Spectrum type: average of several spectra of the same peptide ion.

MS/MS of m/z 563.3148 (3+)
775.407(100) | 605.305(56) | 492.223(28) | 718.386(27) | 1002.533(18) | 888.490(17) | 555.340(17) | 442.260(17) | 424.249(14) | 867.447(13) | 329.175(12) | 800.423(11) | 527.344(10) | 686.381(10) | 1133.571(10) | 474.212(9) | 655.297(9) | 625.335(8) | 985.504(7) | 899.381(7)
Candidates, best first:
- SAIGILMNLGLIEESK	70%
- SALGILMNLGLIEESK	25%
Fragment annotation, assuming the first: {"b4": 329.175, "b5-H2O": 424.249, "b5": 442.260, "y4-H2O": 474.212, "y4": 492.223, "a6": 527.344, "b6": 555.340, "y5": 605.305, "b7": 686.381, "y6": 718.386, "y7": 775.407, "b8": 800.423, "y8": 888.490, "y9-NH3": 985.504, "y9": 1002.533, "y10": 1133.571}

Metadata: The sample was obtained from Zea mays. How were the ions fragmented? By CID.